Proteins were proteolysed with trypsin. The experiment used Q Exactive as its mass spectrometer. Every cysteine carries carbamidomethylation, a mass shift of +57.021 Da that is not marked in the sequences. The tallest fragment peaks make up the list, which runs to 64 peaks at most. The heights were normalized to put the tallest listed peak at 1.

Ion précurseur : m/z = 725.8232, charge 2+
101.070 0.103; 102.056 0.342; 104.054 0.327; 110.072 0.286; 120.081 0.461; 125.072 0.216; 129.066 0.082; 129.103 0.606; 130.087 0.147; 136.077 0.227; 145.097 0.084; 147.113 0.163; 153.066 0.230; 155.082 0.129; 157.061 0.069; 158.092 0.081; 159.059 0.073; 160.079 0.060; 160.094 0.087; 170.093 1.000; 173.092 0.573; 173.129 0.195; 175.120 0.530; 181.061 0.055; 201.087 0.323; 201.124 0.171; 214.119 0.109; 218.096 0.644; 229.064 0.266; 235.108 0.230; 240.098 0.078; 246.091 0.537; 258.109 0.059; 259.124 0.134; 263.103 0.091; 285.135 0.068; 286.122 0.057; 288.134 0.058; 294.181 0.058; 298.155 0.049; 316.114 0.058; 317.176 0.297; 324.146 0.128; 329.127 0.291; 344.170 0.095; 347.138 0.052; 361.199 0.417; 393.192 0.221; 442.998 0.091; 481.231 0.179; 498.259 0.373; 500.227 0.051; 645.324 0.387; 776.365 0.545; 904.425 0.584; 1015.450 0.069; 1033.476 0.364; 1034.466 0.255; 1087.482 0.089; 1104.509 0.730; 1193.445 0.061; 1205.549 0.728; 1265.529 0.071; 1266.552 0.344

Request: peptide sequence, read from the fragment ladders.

The uncharged mass of the precursor at m/z 725.8232 (2+) is 1449.632 Da.

y ladder as read from the C-terminus, with water plus a proton (19.018) as the base:
y1 175.120: +156.102 = R
y2 361.199: +186.079 = W
y3 498.259: +137.060 = H
y4 645.324: +147.065 = F
y5 776.365: +131.041 = M
y6 904.425: +128.060 = Q
y7 1033.476: +129.051 = E
y8 1104.509: +71.033 = A
y9 1205.549: +101.040 = T
Delta (MH+ - last y): 245.09 = a gap (could be M + N, in either order)

With a proton (1.007) as the starting point, the b ladder from the N-terminus reads:
b2 246.091: +245.084 = a gap (could be M + N, in either order)
b3 347.138: +101.047 = T

Together the steps give [gap 245.084]TAEQMFHWR, with each open stretch written as its mass.

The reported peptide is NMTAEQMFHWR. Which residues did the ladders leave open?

Gap 245.084 -> NM (245.083)
Whole peptide: calculated 1449.628 Da, measured 1449.632.

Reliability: 0.99
Matched peaks: [(175.120, "y(1)"), (361.199, "y(2)"), (498.259, "y(3)"), (645.324, "y(4)"), (776.365, "y(5)"), (904.425, "y(6)"), (1033.476, "y(7)"), (1104.509, "y(8)"), (1205.549, "y(9)"), (246.091, "b(2)"), (347.138, "b(3)"), (158.092, "y(1)-NH3"), (344.170, "y(2)-NH3"), (481.231, "y(3)-NH3"), (1015.450, "y(7)-H2O"), (1087.482, "y(8)-NH3"), (229.064, "b(2)-NH3"), (329.127, "b(3)-H2O"), (218.096, "a(2)"), (145.097, "internal TA-CO"), (155.082, "internal TA-H2O"), (173.092, "internal TA"), (201.087, "internal AE"), (240.098, "internal EQ-H2O"), (258.109, "internal EQ"), (285.135, "internal FH"), (324.146, "internal HW"), (101.070, "Q immonium"), (102.056, "E immonium"), (104.054, "M immonium"), (110.072, "H immonium"), (120.081, "F immonium")]